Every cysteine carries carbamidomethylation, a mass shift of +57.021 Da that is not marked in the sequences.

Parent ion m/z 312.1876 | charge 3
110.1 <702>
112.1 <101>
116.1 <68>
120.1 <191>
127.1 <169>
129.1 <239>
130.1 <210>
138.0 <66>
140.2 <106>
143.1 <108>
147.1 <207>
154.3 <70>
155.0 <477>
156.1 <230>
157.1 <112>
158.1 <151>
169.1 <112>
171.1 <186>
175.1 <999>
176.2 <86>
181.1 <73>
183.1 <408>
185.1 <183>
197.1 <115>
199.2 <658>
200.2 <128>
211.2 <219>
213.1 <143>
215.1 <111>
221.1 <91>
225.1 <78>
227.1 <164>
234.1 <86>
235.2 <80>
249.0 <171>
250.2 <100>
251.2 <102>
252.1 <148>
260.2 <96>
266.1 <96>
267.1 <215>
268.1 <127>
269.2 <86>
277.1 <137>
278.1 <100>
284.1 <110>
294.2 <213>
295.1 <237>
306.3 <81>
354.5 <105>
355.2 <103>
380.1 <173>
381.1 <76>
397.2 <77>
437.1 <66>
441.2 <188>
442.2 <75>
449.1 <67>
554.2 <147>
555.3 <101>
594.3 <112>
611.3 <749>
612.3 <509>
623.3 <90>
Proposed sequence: ILPGLEHR
Estimated probability: 0.99
Modified residues: none; Elemental formula: C42H71N13O11; Theoretical neutral mass: 933.5396 Da; Mass error: +1.5 ppm; Explained intensity: 34%; Order not fixed by the main ion series: none
Peak annotations:
110.1 <702> = imm. H
112.1 <101> = n/a
116.1 <68> = n/a
120.1 <191> = n/a
127.1 <169> = n/a
129.1 <239> = n/a
130.1 <210> = n/a
138.0 <66> = n/a
140.2 <106> = n/a
143.1 <108> = n/a
147.1 <207> = n/a
154.3 <70> = n/a
155.0 <477> = n/a
156.1 <230> = n/a
157.1 <112> = n/a
158.1 <151> = n/a
169.1 <112> = n/a
171.1 <186> = n/a
175.1 <999> = y1
176.2 <86> = n/a
181.1 <73> = n/a
183.1 <408> = n/a
185.1 <183> = n/a
197.1 <115> = n/a
199.2 <658> = a2
200.2 <128> = n/a
211.2 <219> = n/a
213.1 <143> = n/a
215.1 <111> = n/a
221.1 <91> = n/a
225.1 <78> = n/a
227.1 <164> = b2
234.1 <86> = n/a
235.2 <80> = n/a
249.0 <171> = n/a
250.2 <100> = n/a
251.2 <102> = n/a
252.1 <148> = n/a
260.2 <96> = n/a
266.1 <96> = n/a
267.1 <215> = n/a
268.1 <127> = n/a
269.2 <86> = n/a
277.1 <137> = n/a
278.1 <100> = n/a
284.1 <110> = n/a
294.2 <213> = y2-H2O
295.1 <237> = n/a
306.3 <81> = n/a
354.5 <105> = n/a
355.2 <103> = n/a
380.1 <173> = n/a
381.1 <76> = n/a
397.2 <77> = n/a
437.1 <66> = n/a
441.2 <188> = y3
442.2 <75> = y3 iso1
449.1 <67> = n/a
554.2 <147> = y4
555.3 <101> = n/a
594.3 <112> = n/a
611.3 <749> = y5
612.3 <509> = n/a
623.3 <90> = b6

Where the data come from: Sample organism: Salmonella phage SPN3US. Sample conditions: material: cells; medium: M9CA medium with glucose. Peptides were produced with trypsin as the protease. The mass spectrometer was Orbitrap Fusion Lumos. Low-resolution MS/MS; allow 0.5 m/z on fragment masses.